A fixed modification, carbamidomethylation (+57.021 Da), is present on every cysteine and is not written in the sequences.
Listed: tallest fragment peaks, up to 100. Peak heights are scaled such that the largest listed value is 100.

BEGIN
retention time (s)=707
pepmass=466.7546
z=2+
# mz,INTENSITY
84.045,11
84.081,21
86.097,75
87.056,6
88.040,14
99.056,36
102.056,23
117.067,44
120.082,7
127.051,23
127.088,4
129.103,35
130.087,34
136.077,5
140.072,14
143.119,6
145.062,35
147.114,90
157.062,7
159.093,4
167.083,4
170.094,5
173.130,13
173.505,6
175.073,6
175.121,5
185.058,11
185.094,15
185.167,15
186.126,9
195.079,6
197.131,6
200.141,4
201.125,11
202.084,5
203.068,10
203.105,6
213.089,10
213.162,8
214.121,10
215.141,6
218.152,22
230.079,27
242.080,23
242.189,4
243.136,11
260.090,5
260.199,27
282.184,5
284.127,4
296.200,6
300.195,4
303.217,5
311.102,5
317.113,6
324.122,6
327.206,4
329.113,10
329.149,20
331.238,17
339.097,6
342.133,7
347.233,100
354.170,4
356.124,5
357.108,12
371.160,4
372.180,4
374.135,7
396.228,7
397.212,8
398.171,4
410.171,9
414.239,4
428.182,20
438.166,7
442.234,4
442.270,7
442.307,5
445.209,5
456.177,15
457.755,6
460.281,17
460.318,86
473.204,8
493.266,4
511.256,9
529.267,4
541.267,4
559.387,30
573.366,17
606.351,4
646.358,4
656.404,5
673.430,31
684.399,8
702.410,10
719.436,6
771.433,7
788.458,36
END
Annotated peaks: 147.114: y1, 218.152: y2, 331.238: y3, 460.281: y4, 573.366: y5, 702.410: y6, 129.103: y1-H2O, 130.087: y1-NH3, 200.141: y2-H2O, 201.125: y2-NH3, 442.270: y4-H2O, 684.399: y6-H2O, 213.089: b2-H2O, 342.133: b3-H2O, 102.056: a1, 203.105: a2, 354.170: int. ELE-H2O, 372.180: int. ELE, 84.045: imm E-H2O, 84.081: imm K-NH3, 86.097: imm L/I
Best hit: ETELELAK, probability 0.99
Elemental formula: C40H69N9O16; Monoisotopic mass: 931.4862 Da; Precursor error: +9.0 ppm; Protein match: UPF0674 endoplasmic reticulum membrane protein YNR021W (YNR021W, P53723); Protein positions: 353-360; Protein's organism: Saccharomyces cerevisiae; Residues the ladder does not order: E1-T2

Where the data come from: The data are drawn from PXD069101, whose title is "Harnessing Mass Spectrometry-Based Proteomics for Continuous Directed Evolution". The sample comes from Saccharomyces cerevisiae. Recorded for this sample: method: nano C18 LC, Orbitrap Fusion DDA, label-free. The digestion used trypsin. Ions fragmented via HCD.